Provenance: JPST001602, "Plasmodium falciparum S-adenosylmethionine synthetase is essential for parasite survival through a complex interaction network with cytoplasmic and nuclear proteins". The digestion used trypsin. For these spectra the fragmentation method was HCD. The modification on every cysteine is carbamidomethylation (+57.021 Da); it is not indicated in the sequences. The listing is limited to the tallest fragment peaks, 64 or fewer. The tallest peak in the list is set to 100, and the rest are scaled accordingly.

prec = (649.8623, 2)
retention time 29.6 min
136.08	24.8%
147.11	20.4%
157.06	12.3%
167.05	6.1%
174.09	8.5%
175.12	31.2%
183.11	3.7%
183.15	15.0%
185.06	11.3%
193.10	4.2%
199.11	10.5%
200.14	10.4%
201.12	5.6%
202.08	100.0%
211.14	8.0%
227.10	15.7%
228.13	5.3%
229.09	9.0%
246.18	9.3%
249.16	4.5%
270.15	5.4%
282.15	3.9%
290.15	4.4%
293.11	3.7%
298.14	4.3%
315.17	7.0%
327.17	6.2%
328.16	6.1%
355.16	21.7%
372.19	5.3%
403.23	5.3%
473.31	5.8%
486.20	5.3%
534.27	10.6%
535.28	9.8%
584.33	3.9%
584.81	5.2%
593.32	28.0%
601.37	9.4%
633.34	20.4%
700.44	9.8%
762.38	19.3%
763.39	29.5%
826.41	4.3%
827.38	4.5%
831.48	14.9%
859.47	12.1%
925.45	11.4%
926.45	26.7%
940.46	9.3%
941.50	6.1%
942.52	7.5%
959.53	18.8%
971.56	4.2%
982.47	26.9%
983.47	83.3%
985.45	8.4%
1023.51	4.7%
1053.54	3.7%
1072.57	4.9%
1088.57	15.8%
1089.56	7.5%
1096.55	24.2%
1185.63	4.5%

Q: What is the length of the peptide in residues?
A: Peptide length = 11 residues.

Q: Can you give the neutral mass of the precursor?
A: 1297.710 Da, from (m/z − 1.00728) × 2.

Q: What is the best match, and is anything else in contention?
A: LPEQMVQNIVK
Match probability: 99%
Competing matches: none

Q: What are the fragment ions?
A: 147.11 = y1 | 183.15 = a2 | 211.14 = b2 | 246.18 = y2 | 355.16 = int. PEQ | 473.31 = y4 | 486.20 = int. PEQM | 584.33 = y5-NH3 | 584.81 = y10-NH3 2+ | 593.32 = y10 2+ | 601.37 = y5 | 700.44 = y6 | 826.41 = b7 | 831.48 = y7 | 940.46 = b8 | 942.52 = y8-NH3 | 959.53 = y8 | 1053.54 = b9 | 1088.57 = y9 | 1185.63 = y10
Apparently also in the isolation window: SNLGYEVMLDR (2+, m/z 648.82): 175.12 = y1 | 202.08 = b2 | 290.15 = y2 | 315.17 = b3 | 372.19 = b4 | 403.23 = y3 | 633.34 = y5 | 762.38 = y6 | 925.45 = y7 | 982.47 = y8